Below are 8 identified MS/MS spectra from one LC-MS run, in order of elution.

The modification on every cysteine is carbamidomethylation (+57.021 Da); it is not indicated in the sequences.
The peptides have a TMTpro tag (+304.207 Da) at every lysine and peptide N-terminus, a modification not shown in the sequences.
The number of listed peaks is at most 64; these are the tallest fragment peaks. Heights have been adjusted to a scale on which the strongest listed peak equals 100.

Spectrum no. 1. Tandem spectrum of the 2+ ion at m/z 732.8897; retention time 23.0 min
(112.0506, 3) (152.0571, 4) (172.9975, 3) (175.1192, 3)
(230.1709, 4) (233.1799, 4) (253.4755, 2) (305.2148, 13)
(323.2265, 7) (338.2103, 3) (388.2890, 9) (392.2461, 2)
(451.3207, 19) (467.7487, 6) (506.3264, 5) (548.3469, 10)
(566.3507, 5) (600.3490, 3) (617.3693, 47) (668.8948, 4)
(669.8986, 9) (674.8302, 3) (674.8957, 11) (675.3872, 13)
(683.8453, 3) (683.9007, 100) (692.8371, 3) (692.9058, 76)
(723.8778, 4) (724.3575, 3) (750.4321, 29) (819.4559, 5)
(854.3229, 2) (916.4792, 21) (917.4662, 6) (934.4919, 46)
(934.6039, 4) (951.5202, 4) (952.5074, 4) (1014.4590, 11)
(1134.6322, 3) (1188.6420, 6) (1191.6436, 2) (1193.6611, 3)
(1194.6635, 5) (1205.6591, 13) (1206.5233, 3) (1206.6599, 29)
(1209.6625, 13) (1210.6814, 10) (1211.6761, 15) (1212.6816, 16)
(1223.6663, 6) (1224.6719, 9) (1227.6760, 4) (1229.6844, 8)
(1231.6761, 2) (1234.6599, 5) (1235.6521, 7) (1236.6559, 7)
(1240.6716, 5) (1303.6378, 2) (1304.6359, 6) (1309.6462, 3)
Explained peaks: [(451.3207, "y1 +K"), (566.3507, "y2 +D"), (750.4321, "y4 +PS"), (392.2461, "b1 +S"), (548.3469, "b2 +R"), (1014.4590, "b6"), (819.4559, "y5-H3PO4"), (617.3693, "b3-H3PO4"), (916.4792, "b6-H3PO4"), (683.9007, "prec-H3PO4(2+)"), (723.8778, "prec-H2O(2+)"), (305.2148, "intact tag")]
Putative peptide: SRS[Phospho]PSDK
P(correct): 98%
Lower-ranked matches: none

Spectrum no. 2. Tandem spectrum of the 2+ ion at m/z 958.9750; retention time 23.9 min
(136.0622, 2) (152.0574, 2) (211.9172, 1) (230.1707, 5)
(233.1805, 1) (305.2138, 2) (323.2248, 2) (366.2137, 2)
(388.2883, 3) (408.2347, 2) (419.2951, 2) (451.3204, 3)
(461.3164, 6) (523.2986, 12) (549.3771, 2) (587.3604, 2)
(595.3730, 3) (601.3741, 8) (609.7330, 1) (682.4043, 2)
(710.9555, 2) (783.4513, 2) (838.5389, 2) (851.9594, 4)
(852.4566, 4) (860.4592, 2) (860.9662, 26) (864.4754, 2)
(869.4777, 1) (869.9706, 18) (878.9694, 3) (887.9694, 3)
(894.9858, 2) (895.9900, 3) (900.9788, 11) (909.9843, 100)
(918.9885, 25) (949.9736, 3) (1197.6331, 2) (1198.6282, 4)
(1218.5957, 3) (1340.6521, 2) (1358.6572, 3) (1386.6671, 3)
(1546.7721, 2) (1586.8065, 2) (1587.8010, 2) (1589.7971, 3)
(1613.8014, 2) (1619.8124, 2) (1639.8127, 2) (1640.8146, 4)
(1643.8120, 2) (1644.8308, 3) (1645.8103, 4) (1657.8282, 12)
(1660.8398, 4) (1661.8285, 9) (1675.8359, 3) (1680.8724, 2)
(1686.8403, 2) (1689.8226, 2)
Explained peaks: [(451.3204, "y1 +K"), (595.3730, "y3 +GS"), (682.4043, "y4 +S"), (783.4513, "y5 +T"), (1218.5957, "y9"), (461.3164, "b1 +R"), (1358.6572, "y11-H3PO4"), (601.3741, "b3-H3PO4"), (909.9843, "prec-H3PO4(2+)"), (949.9736, "prec-H2O(2+)"), (305.2138, "intact tag")]
Putative peptide: RAS[Phospho]CTSSTSGSK
P(correct): 90%
Lower-ranked matches: none

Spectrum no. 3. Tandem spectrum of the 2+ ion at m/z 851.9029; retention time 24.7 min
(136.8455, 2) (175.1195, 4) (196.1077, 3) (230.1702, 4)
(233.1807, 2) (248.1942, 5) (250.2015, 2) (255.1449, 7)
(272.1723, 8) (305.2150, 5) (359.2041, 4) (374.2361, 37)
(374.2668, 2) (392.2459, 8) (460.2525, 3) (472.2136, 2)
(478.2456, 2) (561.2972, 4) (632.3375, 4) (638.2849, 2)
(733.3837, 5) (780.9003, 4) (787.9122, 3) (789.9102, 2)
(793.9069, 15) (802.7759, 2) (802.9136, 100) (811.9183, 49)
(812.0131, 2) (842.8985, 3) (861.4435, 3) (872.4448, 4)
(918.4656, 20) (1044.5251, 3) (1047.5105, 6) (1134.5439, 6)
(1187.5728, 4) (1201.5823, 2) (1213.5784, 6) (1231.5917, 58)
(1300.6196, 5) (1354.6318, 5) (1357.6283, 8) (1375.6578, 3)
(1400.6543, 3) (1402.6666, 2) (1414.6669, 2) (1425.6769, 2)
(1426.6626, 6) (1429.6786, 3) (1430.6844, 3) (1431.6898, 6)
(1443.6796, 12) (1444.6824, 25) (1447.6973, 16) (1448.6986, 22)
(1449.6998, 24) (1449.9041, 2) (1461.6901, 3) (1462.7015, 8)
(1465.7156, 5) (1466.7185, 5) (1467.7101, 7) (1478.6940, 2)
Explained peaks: [(175.1195, "y1 +R"), (272.1723, "y2 +P"), (359.2041, "y3 +S"), (460.2525, "y4 +T"), (561.2972, "y5 +T"), (632.3375, "y6 +A"), (733.3837, "y7 +T"), (861.4435, "y8 +Q"), (918.4656, "y9 +G"), (1047.5105, "y10 +E"), (1134.5439, "y11 +S"), (1231.5917, "y12 +P"), (472.2136, "b1 +S[Phospho]"), (255.1449, "y2-NH3"), (1213.5784, "y12-H2O"), (638.2849, "b3-H2O"), (872.4448, "b6-H3PO4"), (1044.5251, "b8-H3PO4"), (802.9136, "prec-H3PO4(2+)"), (842.8985, "prec-H2O(2+)"), (305.2150, "intact tag")]
Putative peptide: S[Phospho]PSEGQTATTSPR
P(correct): 99%
Lower-ranked matches: none

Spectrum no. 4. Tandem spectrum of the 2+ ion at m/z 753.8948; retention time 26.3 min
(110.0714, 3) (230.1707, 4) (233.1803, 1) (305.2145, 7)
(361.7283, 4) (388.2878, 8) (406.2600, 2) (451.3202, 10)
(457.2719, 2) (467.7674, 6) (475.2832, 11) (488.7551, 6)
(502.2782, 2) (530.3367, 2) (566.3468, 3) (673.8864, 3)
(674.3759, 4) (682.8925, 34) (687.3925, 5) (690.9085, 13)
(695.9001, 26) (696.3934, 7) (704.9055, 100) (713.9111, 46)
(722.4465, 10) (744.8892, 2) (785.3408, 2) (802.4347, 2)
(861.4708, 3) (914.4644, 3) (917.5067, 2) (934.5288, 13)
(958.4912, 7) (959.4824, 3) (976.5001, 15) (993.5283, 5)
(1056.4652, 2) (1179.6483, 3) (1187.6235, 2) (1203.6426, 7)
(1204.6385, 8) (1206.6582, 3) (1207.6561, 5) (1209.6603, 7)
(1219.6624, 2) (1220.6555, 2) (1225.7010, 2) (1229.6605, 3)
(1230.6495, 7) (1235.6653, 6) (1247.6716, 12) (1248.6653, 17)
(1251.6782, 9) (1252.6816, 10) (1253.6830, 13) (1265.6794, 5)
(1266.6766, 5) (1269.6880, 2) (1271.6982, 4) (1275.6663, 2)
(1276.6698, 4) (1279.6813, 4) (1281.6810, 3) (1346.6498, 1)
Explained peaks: [(451.3202, "y1 +K"), (566.3468, "y2 +D"), (722.4465, "y3 +R"), (934.5288, "y5 +PD"), (467.7674, "y5(2+)"), (406.2600, "b1 +T"), (785.3408, "b4 +S[Phospho]PD"), (1056.4652, "b6 +RD"), (917.5067, "y5-NH3"), (502.2782, "y6-H3PO4(2+)"), (475.2832, "b2-H3PO4"), (958.4912, "b6-H3PO4"), (704.9055, "prec-H3PO4(2+)"), (744.8892, "prec-H2O(2+)"), (305.2145, "intact tag")]
Putative peptide: TS[Phospho]PDRDK
P(correct): 99%
Lower-ranked matches: none

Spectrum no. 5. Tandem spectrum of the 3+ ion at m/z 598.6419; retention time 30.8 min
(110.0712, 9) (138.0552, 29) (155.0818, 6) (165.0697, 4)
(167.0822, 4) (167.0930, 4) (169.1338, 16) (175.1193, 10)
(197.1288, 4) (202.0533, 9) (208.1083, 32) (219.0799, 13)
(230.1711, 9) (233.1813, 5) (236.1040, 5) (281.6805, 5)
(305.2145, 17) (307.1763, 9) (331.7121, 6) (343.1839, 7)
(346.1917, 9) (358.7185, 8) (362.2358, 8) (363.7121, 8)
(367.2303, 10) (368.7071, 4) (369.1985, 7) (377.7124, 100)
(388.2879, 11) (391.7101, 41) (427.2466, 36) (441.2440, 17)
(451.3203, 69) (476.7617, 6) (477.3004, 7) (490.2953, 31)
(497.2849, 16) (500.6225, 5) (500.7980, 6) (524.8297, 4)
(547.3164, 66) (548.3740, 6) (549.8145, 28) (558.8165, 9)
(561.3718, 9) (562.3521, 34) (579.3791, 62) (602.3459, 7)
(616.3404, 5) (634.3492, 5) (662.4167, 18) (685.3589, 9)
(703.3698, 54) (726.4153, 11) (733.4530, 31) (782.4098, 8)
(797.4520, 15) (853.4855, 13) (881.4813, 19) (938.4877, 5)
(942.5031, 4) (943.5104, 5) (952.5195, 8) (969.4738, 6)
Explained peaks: [(451.3203, "y1 +K"), (579.3791, "y2 +Q"), (726.4153, "y3 +M[Oxidation]"), (363.7121, "y3(2+)"), (797.4520, "y4 +A"), (497.2849, "y6(2+) +PV"), (362.2358, "b1 +G"), (490.2953, "b2 +Q"), (547.3164, "b3 +G"), (634.3492, "b4 +S"), (561.3718, "y2-H2O"), (562.3521, "y2-NH3"), (281.6805, "y2-NH3(2+)"), (662.4167, "y3-CH4SO"), (331.7121, "y3-CH4SO(2+)"), (733.4530, "y4-CH4SO"), (616.3404, "b4-H2O"), (703.3698, "b5-H3PO4"), (305.2145, "intact tag")]
Putative peptide: GQGSS[Phospho]PVAM[Oxidation]QK
P(correct): 98%
Lower-ranked matches: none

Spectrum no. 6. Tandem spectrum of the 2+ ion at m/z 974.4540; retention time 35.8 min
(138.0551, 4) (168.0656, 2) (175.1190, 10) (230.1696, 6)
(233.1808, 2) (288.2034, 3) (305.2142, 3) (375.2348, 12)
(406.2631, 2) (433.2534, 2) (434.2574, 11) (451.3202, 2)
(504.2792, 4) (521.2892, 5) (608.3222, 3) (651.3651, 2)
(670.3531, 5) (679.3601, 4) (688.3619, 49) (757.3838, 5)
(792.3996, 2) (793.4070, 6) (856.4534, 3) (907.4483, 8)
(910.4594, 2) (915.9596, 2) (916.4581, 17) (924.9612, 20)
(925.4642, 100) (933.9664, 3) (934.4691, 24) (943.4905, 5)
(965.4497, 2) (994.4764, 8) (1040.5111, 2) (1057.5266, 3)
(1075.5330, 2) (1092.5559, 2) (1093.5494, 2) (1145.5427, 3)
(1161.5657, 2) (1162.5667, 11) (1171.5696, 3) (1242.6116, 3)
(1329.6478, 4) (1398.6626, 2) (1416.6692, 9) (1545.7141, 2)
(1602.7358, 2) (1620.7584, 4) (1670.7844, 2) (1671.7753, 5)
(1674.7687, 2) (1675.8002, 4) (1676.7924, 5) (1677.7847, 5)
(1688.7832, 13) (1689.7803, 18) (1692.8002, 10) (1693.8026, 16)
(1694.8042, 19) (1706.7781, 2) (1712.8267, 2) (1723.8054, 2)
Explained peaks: [(175.1190, "y1 +R"), (288.2034, "y2 +L"), (375.2348, "y3 +S"), (504.2792, "y4 +E"), (688.3619, "y6 +PS"), (434.2574, "b1 +E"), (521.2892, "b2 +S"), (608.3222, "b3 +S"), (679.3601, "b4 +A"), (793.4070, "b5 +N"), (907.4483, "b6 +N"), (994.4764, "b7 +S"), (1093.5494, "b8 +V"), (670.3531, "y6-H2O"), (757.3838, "y7-H3PO4"), (856.4534, "y8-H3PO4"), (943.4905, "y9-H3PO4"), (1057.5266, "y10-H3PO4"), (1171.5696, "y11-H3PO4"), (1242.6116, "y12-H3PO4"), (1329.6478, "y13-H3PO4"), (1416.6692, "y14-H3PO4"), (1075.5330, "b8-H2O"), (1162.5667, "b9-H3PO4"), (1675.8002, "b14-H3PO4"), (406.2631, "a1"), (651.3651, "a4"), (925.4642, "prec-H3PO4(2+)"), (965.4497, "prec-H2O(2+)"), (305.2142, "intact tag"), (1676.7924, "b14-H3PO4 M+1"), (1677.7847, "b14-H3PO4 M+2")]
Putative peptide: ESSANNSVS[Phospho]PSESLR
P(correct): 98%
Lower-ranked matches: none

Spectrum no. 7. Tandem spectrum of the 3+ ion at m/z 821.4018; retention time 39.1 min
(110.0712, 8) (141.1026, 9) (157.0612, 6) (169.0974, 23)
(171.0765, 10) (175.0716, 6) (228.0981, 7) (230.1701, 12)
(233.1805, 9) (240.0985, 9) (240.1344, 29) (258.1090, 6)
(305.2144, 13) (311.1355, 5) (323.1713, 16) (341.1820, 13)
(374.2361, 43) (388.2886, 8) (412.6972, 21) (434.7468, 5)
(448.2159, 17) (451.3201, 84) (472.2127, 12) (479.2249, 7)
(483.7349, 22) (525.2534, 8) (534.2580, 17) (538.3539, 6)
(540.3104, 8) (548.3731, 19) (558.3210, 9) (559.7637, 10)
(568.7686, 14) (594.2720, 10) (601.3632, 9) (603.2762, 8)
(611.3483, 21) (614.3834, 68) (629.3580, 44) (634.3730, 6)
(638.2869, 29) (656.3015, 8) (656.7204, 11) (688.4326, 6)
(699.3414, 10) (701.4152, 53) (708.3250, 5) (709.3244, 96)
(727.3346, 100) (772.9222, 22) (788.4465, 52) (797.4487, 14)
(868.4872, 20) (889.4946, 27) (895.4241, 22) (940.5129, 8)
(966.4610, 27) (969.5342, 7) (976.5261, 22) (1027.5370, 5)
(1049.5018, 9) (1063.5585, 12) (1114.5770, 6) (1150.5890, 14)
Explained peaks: [(451.3201, "y1 +K"), (614.3834, "y2 +Y"), (701.4152, "y3 +S"), (788.4465, "y4 +S"), (889.4946, "y5 +T"), (976.5261, "y6 +S"), (1063.5585, "y7 +S"), (1150.5890, "y8 +S"), (472.2127, "b1 +S[Phospho]"), (656.3015, "b3 +PS"), (727.3346, "b4 +A"), (895.4241, "b6 +PA"), (966.4610, "b7 +A"), (558.3210, "b3-H3PO4"), (638.2869, "b3-H2O"), (629.3580, "b4-H3PO4"), (709.3244, "b4-H2O"), (797.4487, "b6-H3PO4"), (868.4872, "b7-H3PO4"), (969.5342, "b8-H3PO4"), (1049.5018, "b8-H2O"), (699.3414, "a4"), (141.1026, "internal-AP-CO"), (157.0612, "internal-SS-H2O"), (169.0974, "internal-AP"), (175.0716, "internal-SS"), (240.1344, "internal-APA"), (341.1820, "internal-PAAT"), (305.2144, "intact tag")]
Putative peptide: S[Phospho]PSAPAATSSASSSTSSYK
P(correct): 99%
Lower-ranked matches: none

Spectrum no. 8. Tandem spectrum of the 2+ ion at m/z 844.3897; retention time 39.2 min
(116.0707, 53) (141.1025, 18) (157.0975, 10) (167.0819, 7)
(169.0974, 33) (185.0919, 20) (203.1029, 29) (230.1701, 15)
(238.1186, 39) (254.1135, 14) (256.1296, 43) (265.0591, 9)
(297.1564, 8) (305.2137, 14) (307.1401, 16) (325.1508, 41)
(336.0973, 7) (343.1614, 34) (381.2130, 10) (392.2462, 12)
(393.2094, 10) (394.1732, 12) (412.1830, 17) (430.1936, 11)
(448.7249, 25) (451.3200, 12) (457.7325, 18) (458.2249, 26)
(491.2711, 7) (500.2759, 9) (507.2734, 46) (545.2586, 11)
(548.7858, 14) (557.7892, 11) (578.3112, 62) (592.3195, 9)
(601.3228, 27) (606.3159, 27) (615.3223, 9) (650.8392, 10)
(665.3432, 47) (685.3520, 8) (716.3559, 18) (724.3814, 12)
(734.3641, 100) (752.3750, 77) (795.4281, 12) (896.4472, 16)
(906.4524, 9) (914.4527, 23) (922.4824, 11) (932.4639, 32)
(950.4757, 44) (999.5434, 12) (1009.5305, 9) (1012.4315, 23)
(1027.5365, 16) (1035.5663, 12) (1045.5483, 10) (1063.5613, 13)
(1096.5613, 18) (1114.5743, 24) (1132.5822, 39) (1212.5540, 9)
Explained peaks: [(116.0707, "y1 +P"), (203.1029, "y2 +S"), (458.2249, "y5 +PAS"), (392.2462, "b1 +S"), (507.2734, "b2 +D"), (578.3112, "b3 +A"), (665.3432, "b4 +S"), (752.3750, "b5 +S"), (950.4757, "b7 +PT"), (1063.5613, "b8 +I"), (185.0919, "y2-H2O"), (343.1614, "y4-H2O"), (734.3641, "b5-H2O"), (932.4639, "b7-H2O"), (1045.5483, "b8-H2O"), (1132.5822, "b9-H3PO4"), (1212.5540, "b9-H2O"), (724.3814, "a5"), (922.4824, "a7"), (1035.5663, "a8"), (141.1025, "internal-PA-CO"), (169.0974, "internal-PA"), (238.1186, "internal-PAS-H2O"), (256.1296, "internal-PAS"), (265.0591, "internal-S[Phospho]P"), (336.0973, "internal-S[Phospho]PA"), (305.2137, "intact tag")]
Putative peptide: SDASSPTIS[Phospho]PASSP
P(correct): 99%
Lower-ranked matches: none

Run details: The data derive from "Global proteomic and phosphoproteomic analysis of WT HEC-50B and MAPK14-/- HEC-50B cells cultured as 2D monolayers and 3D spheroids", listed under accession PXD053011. The specimen is from Homo sapiens. Conditions of this sample: strain: HEC-50B; material: cells; time: 12 days culture; extract: phosphopeptides (Fe-NTA enrichment); mixed conditions: wild type and MAPK14 knockout, 2D monolayer and 3D spheroid; fraction: 3. Protease used: trypsin. These are HCD spectra acquired on Orbitrap Exploris 480.